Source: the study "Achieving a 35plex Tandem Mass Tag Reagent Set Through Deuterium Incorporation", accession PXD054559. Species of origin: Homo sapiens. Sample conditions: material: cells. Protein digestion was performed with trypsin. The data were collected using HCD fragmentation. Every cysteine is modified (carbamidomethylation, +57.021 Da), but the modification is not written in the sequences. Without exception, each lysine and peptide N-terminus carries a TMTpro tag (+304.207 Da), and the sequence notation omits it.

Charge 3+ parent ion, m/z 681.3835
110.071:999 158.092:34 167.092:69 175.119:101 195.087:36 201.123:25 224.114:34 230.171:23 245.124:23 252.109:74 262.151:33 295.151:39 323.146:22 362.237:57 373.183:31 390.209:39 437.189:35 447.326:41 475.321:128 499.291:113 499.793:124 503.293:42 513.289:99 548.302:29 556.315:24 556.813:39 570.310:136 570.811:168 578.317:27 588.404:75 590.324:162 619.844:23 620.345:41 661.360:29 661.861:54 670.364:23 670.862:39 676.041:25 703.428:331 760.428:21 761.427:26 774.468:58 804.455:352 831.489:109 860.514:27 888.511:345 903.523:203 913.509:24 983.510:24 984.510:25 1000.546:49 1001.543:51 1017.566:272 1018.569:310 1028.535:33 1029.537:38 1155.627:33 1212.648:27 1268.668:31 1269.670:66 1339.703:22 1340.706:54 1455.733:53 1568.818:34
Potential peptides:
* GILDAGGHNVTISLQSR - very high
Elemental formula: C81[13C]7H149N25[15N]2O28
Precursor mass error: +2.2 ppm
Matched intensity: 81%
Bonds covered: 16 of 16
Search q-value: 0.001
Species: Homo sapiens
Precursor neutral mass: 2041.129 Da
Termini: one end was not made by the enzyme
Peaks accounted for:
110.071 999 imm H
158.092 34 y(1)-NH3
167.092 69 internal-GH-CO
175.119 101 y(1)
195.087 36 internal-GH
201.123 25 internal-VT
224.114 34 internal-HN-CO
230.171 23 none
245.124 23 y(2)-NH3
252.109 74 internal-HN
262.151 33 y(2)
295.151 39 none
323.146 22 internal-AGGH
362.237 57 b(1)
373.183 31 y(3)-NH3
390.209 39 y(3)
437.189 35 none
447.326 41 a(2)
475.321 128 b(2)
499.291 113 none
499.793 124 none
503.293 42 y(4)
513.289 99 b(8)++
548.302 29 none
556.315 24 none
556.813 39 none
570.310 136 b(9)++
570.811 168 b(9)++ 13C
578.317 27 none
588.404 75 b(3)
590.324 162 y(5)
619.844 23 b(10)++
620.345 41 none
661.360 29 b(11)-H2O++
661.861 54 none
670.364 23 b(11)++
670.862 39 none
676.041 25 none
703.428 331 b(4)
760.428 21 none
761.427 26 none
774.468 58 b(5)
804.455 352 y(7)
831.489 109 b(6)
860.514 27 a(7)
888.511 345 b(7)
903.523 203 y(8)
913.509 24 none
983.510 24 none
984.510 25 none
1000.546 49 y(9)-NH3
1001.543 51 y(9)-NH3 13C
1017.566 272 y(9)
1018.569 310 y(9) 13C
1028.535 33 none
1029.537 38 none
1155.627 33 none
1212.648 27 none
1268.668 31 y(12)
1269.670 66 none
1339.703 22 none
1340.706 54 none
1455.733 53 none
1568.818 34 none